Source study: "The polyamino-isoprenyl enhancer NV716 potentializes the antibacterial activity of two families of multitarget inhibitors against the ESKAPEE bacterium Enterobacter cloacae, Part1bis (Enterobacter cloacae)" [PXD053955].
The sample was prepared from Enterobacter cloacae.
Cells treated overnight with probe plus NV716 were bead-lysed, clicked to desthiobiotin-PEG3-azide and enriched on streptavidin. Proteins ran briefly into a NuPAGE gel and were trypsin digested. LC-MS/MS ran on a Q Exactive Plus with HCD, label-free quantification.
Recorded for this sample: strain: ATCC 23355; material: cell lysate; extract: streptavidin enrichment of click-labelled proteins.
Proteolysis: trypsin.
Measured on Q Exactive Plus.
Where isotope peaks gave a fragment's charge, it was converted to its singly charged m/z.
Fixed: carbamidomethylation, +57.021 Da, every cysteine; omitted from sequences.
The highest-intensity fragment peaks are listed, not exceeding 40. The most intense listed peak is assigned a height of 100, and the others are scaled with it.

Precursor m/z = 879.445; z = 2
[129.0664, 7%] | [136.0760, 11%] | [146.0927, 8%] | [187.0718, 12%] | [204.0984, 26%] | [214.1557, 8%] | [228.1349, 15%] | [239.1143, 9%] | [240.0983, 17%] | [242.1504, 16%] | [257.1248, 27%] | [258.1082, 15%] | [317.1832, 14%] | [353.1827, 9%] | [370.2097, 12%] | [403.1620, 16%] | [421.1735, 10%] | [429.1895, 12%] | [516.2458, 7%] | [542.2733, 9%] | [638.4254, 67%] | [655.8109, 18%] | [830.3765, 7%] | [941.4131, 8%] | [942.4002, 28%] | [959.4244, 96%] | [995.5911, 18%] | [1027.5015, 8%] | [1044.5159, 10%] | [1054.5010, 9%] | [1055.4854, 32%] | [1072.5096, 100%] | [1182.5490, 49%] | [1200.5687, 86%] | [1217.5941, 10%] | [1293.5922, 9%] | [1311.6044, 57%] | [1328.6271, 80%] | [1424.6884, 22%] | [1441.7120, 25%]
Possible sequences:
1. QYHLSSNEIQQIINA, 99%
Chemical formula: C76H120N22O26 | Share of listed intensity explained: 79% | Bond coverage: 9 of 14 | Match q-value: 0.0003 | Neutral mass: 1756.875 Da | Residues whose order the peaks leave open: Q1-H3, S5-N7, N14-A15
Identified fragments: 204.0984 = y2 +NA, 317.1832 = y3 +I, 429.1895 = b3 +QYH, 542.2733 = b4 +L, 830.3765 = b7 +SSN, 959.4244 = b8 +E, 1072.5096 = b9 +I, 1200.5687 = b10 +Q, 1328.6271 = b11 +Q, 1441.7120 = b12 +I, 187.0718 = y2-NH3, 941.4131 = b8-H2O, 942.4002 = b8-NH3, 1054.5010 = b9-H2O, 1055.4854 = b9-NH3, 1182.5490 = b10-H2O, 1311.6044 = b11-NH3, 655.8109 = b11-H2O^2+, 1424.6884 = b12-NH3, 1044.5159 = a9, 214.1557 = IQ-CO internal, 228.1349 = IN internal, 242.1504 = IQ internal, 257.1248 = QQ internal, 370.2097 = IQQ internal, 136.0760 = immonium Y